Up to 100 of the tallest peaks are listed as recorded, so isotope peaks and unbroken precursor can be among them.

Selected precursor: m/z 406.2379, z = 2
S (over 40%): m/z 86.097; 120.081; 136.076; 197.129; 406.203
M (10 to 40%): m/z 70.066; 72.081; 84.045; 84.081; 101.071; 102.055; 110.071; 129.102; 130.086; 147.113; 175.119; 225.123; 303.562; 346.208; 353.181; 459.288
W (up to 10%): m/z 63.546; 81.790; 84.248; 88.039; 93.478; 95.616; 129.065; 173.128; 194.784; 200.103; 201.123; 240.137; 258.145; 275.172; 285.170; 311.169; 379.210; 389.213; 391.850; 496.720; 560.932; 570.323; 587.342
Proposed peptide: [-17.0265]-QIQLAQK
How sure: 99%
Mass error: +1.6 ppm
Matched intensity: 52%
Fragment annotation:
a(1) 84.045
imm. K-NH3 84.081
imm. L/I 86.097
imm. Q 101.071
y(1)-H2O 129.102
y(1)-NH3 130.086
y(1) 147.113
a(2) 197.129
int AQ 200.103
b(2) 225.123
y(2)-NH3 258.145
y(2) 275.172
y(3) 346.208
b(3) 353.181
y(4) 459.288
y(5)-NH3 570.323
y(5) 587.342

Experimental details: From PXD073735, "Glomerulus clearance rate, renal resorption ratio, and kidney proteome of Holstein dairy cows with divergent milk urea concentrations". Sample organism: Bos taurus. The enzyme used for digestion was trypsin. These spectra were measured on Q Exactive HF.